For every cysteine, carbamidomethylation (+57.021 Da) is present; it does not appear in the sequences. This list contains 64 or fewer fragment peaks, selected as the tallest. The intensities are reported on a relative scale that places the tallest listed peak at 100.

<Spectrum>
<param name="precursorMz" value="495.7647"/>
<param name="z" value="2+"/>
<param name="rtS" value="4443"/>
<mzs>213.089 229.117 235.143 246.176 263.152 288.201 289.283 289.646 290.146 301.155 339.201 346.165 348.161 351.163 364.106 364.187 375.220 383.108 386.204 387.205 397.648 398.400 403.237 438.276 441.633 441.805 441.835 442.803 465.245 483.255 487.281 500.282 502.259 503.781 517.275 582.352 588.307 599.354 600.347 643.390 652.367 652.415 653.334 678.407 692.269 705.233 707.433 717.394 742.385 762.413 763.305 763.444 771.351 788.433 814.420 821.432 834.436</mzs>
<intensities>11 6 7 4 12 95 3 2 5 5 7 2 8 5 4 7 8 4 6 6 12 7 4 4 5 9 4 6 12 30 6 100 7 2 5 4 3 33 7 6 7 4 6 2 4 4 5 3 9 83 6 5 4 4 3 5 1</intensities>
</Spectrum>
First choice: DLYVPDLR
Reliability: secure
Other possibilities: none in contention
Modifications: none; Chemical formula: C45H71N11O14; Calculated mass: 989.5182 Da; Precursor mass error: -3.4 ppm; Share of listed intensity explained: 58%; Neutral mass: 989.515 Da
Assignments: 229.12 b2; 288.20 y2; 364.19 a3; 386.20 y3-NH3; 403.24 y3; 483.26 y4-NH3; 500.28 y4; 588.31 b5; 599.35 y5; 762.41 y6

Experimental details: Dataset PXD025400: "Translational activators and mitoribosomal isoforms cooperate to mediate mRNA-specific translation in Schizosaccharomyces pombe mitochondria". The biological source of the sample is Schizosaccharomyces pombe 927. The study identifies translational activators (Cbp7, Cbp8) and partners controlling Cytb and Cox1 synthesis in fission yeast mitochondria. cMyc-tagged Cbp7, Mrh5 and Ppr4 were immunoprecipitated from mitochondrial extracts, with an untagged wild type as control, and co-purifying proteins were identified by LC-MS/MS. Conditions of this sample: material: mitochondria; extract: anti-cMyc immunoprecipitate. Proteins were cut into peptides with trypsin. Measurements were performed with timsTOF Pro as the instrument.